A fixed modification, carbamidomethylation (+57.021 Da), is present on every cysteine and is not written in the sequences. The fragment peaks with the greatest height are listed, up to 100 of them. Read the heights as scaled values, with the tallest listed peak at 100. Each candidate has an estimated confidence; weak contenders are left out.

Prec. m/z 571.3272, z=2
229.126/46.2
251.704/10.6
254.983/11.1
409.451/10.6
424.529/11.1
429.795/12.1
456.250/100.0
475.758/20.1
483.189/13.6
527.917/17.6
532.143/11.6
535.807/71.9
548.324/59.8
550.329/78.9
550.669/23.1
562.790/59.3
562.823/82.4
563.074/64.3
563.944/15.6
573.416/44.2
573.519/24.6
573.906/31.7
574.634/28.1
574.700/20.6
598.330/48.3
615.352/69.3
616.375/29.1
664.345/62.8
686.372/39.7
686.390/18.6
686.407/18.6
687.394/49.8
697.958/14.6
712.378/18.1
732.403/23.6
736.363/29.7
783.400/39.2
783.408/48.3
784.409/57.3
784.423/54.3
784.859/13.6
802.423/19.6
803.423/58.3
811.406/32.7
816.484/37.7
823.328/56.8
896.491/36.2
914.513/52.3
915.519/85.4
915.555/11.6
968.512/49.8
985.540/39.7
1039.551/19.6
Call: ARLDAANALAR
Probability correct: 99%
Chemical formula: C47H84N18O15
Calculated mass: 1140.6364 Da
Precursor mass error: +3.1 ppm
Cleavages seen: 8 of 10
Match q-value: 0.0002
From protein: HEAT repeat domain-containing protein (NEF87_001299, A0ABY6HRA4)
Residues: 25-35
Species: Candidatus Lokiarchaeum
Order taken from the database: L3-D4, A10-R11
Fragment assignments:
229.126	y2-NH3
456.250	b4
475.758	b10-NH3^2
535.807	y10^2
562.823	p-NH3^2
598.330	b6
615.352	y6
686.390	y7
712.378	b7
783.408	b8
784.409	y8-NH3
896.491	b9
914.513	y9

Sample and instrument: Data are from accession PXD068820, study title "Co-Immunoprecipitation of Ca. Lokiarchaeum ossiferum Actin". Sample origin: Candidatus Lokiarchaeum ossiferum. Conditions of this sample: material: formaldehyde-crosslinked cell lysate; treatment: IgG beads (control); extract: immunoprecipitation, on-bead digest. The digestion used trypsin. Mass spectrometer: timsTOF HT.